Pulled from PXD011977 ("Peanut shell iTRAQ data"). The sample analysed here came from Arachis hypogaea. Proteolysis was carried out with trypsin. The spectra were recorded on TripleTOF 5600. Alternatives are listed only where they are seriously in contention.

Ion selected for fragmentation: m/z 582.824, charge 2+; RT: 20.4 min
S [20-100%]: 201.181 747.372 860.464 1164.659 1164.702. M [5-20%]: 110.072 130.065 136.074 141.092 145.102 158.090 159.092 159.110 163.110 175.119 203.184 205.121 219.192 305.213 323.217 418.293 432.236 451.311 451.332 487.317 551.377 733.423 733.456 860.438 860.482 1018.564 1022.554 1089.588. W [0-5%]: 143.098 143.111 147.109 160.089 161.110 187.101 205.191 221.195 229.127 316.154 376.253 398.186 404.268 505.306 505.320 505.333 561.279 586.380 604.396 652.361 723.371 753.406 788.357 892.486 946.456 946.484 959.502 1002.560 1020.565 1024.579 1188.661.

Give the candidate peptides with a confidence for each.
1) (+304.21)-LSVEWAR	98%

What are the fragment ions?
1164.659: prec+
747.372: y6+
418.293: b1+
159.092: immonium W
175.119: y1+
432.236: y3+
305.213: tag ion
158.090: y1-NH3+
487.317: b2-H2O+
229.127: y2-NH3+
561.279: y4+
505.333: b2+
586.380: b3-H2O+
604.396: b3+

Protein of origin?
RRM domain-containing protein (Ahy_A06g027706, A0A445CPJ0), residues 77 to 83 (other genes whose proteins hold it: 3).

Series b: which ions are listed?
b1, b2 and b3.